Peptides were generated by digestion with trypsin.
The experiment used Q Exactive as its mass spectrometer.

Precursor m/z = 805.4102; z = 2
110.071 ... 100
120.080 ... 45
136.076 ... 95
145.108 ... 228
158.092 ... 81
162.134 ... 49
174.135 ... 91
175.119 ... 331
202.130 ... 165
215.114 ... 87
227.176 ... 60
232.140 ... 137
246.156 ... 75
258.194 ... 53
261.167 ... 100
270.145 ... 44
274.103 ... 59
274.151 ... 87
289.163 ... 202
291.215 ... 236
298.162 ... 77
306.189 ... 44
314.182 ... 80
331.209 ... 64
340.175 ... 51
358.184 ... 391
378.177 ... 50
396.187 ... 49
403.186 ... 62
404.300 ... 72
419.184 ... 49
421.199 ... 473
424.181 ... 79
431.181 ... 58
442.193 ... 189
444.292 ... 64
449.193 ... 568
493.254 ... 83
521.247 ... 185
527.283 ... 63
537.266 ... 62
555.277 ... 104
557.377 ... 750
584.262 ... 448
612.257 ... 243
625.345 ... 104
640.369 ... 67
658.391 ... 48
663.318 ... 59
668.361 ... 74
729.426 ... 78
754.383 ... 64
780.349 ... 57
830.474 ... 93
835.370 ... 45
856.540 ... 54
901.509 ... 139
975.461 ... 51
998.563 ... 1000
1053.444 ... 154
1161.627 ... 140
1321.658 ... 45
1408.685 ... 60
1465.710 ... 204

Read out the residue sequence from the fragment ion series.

A neutral mass of 1608.806 Da follows from the precursor at m/z 805.4102 with charge 2+.

Starting from water plus a proton (19.018), the y series reads from the C-terminus:
y1 175.119: +156.101 = R
y2 232.140: +57.021 = G
y3 331.209: +99.069 = V
y4 444.292: +113.083 = L/I
y5 557.377: +113.085 = L/I
y7 729.426: +172.049 = possibly D + G (order not shown)
y8 830.474: +101.048 = T
y9 901.509: +71.035 = A
y10 998.563: +97.054 = P
y11 1161.627: +163.064 = Y
y12 1321.658: +160.031 = C(+57.02)
y13 1408.685: +87.027 = S
Last y -> MH+ (whole peptide): 201.13 = G with the terminal +144.10

b ladder as read from the N-terminus, with a proton (1.007) as the base:
b1 202.130: +201.123 = G with the terminal +144.10
b2 289.163: +87.033 = S
b3 449.193: +160.030 = C(+57.02)
b4 612.257: +163.064 = Y
b6 780.349: +168.092 = possibly A + P (order not shown)
b(n) 1053.444: +273.095 = possibly C(+57.02) + L/I, or S + W (order not shown)

From these steps alone: [iTRAQ4plex]-GSC[Carbamidomethyl]YPAT<gap 172.049>LLVGR. I and L are not distinguished.

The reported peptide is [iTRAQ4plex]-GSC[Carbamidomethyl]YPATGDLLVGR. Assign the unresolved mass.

172.049 = GD (calculated 172.048)
Calculated mass 1608.805 Da; observed 1608.806 Da.

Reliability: secure
Fragment assignments:
- 175.119: y1
- 232.140: y2
- 331.209: y3
- 444.292: y4
- 557.377: y5
- 729.426: y7
- 830.474: y8
- 901.509: y9
- 998.563: y10
- 1161.627: y11
- 1321.658: y12
- 1408.685: y13
- 202.130: b1
- 289.163: b2
- 449.193: b3
- 612.257: b4
- 780.349: b6
- 1053.444: b9
- 158.092: y1-NH3
- 215.114: y2-NH3
- 314.182: y3-NH3
- 431.181: b3-H2O
- 174.135: a1
- 261.167: a2
- 421.199: a3
- 584.262: a4
- 227.176: internal LL
- 270.145: internal PAT
- 274.103: internal TGD
- 442.193: internal PATGD
- 555.277: internal PATGDL
- 136.076: Imm-Y
- 145.108: intact tag